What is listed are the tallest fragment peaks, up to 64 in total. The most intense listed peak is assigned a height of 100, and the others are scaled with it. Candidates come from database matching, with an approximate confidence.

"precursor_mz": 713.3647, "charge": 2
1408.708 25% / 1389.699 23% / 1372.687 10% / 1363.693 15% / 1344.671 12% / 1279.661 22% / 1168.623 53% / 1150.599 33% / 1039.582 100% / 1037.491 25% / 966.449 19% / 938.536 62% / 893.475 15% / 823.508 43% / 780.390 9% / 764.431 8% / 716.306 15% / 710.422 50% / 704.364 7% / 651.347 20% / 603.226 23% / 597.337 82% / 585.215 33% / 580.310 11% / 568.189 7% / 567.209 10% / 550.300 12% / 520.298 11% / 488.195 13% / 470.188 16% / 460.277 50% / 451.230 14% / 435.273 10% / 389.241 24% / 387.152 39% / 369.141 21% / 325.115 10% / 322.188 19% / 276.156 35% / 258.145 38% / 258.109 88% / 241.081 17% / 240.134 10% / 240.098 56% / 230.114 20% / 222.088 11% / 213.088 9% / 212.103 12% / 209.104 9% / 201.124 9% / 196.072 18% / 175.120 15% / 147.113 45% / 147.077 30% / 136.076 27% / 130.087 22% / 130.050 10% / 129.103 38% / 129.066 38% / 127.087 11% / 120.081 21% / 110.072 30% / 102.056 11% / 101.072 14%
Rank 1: [Formyl]-TQETDLLHAIEK (prob. 0.70); alternatively T[Formyl]QETDLLHAIEK (prob. 0.15)
Observed mass: 1424.715 Da
Marked peaks, taking the likeliest candidate: [(147.11, "y_1"), (276.16, "y_2"), (389.24, "y_3"), (460.28, "y_4"), (597.34, "y_5"), (710.42, "y_6"), (823.51, "y_7"), (938.54, "y_8"), (1039.58, "y_9"), (520.30, "y_9^2+"), (1168.62, "y_10"), (130.05, "b_1"), (258.11, "b_2"), (387.15, "b_3"), (488.20, "b_4"), (603.23, "b_5"), (716.31, "b_6"), (966.45, "b_8"), (1037.49, "b_9"), (129.10, "y_1-H2O"), (130.09, "y_1-NH3"), (258.15, "y_2-H2O"), (580.31, "y_5-NH3"), (1279.66, "y_11-NH3"), (240.10, "b_2-H2O"), (241.08, "b_2-NH3"), (369.14, "b_3-H2O"), (470.19, "b_4-H2O"), (585.22, "b_5-H2O"), (102.06, "a_1"), (230.11, "a_2"), (704.36, "precursor-H2O^2+"), (209.10, "HA internal"), (322.19, "LHA internal"), (435.27, "LLHA internal"), (451.23, "HAIE internal"), (101.07, "immonium Q"), (110.07, "immonium H")]

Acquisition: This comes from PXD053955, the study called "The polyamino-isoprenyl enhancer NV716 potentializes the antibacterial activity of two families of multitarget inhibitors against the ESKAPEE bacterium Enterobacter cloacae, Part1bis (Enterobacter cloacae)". Material from Enterobacter cloacae was analysed. Sample conditions: strain: ATCC 23355; material: cell lysate; extract: streptavidin enrichment of click-labelled proteins. Enzymatic digestion was performed using trypsin. Recorded on Q Exactive Plus. The peak lists were processed by MaxQuant, which moves fragments of known charge to their 1+ m/z.